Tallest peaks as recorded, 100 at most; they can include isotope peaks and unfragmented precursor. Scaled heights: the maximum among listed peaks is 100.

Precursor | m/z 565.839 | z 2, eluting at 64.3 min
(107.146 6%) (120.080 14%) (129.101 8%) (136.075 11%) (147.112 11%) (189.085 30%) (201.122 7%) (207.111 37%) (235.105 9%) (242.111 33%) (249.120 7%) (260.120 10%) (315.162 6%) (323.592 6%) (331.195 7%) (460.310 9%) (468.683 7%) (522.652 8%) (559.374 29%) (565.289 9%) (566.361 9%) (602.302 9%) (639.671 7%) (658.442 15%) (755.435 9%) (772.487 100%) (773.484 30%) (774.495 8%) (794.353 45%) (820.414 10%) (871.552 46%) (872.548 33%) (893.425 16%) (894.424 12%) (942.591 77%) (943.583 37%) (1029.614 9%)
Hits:
1. TSAVNVVLSLK - 0.99
Monoisotopic mass: 1129.6707 Da
Intensity explained: 56%
Bonds covered: 8 of 10
Organism: Homo sapiens
Measured neutral mass: 1129.663 Da
Peptide ends: one end was not made by the enzyme
Fragment annotation:
147.112,y1
460.310,y4
559.374,y5
658.442,y6
772.487,y7
871.552,y8
942.591,y9
1029.614,y10
189.085,b2
260.120,b3
129.101,y1-H2O
242.111,b3-H2O
201.122,internal LS
872.548,y8+i

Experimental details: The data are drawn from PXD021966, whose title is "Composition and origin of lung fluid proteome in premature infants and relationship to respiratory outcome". The sample is from Homo sapiens. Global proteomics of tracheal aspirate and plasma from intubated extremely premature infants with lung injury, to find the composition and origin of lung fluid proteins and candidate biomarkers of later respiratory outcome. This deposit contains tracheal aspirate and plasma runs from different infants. Experimental condition: material: tracheal aspirate; clinical group: intubated premature infant with lung injury. Digestion protease: trypsin. The measurements used Q Exactive as the mass spectrometer and HCD for fragmentation.